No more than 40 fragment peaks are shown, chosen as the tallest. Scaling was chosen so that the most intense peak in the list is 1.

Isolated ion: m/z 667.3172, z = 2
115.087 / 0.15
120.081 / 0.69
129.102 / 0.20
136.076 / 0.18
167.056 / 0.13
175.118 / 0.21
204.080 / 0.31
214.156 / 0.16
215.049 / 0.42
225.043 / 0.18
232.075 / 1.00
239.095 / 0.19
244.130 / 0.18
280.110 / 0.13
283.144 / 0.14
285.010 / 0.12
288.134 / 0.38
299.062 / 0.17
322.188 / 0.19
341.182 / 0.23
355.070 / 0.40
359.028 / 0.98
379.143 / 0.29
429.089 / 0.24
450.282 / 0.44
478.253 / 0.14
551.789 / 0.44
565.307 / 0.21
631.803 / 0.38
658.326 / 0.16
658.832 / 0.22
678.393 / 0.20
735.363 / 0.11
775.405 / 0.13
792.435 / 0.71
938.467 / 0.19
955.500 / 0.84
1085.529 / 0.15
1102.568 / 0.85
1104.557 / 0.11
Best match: AC[+57.0215]FYNLDKFR (0.90)
Modifications: carbamidomethylation on C2; Intensity explained: 60%; Bond coverage: 9 of 9; Protein: Splicing factor 45 (RBM17, Q96I25); Protein positions: 384-393; Protein's organism: Homo sapiens
Peak assignments: 175.118 = y1; 322.188 = y2; 450.282 = y3; 565.307 = y4; 678.393 = y5; 792.435 = y6; 955.500 = y7; 478.253 = y7++; 1102.568 = y8; 551.789 = y8++; 631.803 = y9++; 232.075 = b2; 379.143 = b3; 775.405 = y6-NH3; 938.467 = y7-NH3; 204.080 = a2; 244.130 = DK internal; 120.081 = imm(F); 136.076 = imm(Y)

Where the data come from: The sample was sourced from Homo sapiens. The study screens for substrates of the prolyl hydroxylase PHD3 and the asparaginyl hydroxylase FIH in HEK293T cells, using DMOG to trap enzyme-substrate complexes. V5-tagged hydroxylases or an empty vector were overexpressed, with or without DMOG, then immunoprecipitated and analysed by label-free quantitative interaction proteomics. The sample: strain: HEK293T; medium: DMEM with 10% fetal calf serum and 2 mM glutamine; method: Q Exactive, HCD, label-free. Enzyme: trypsin. Which fragmentation method? HCD.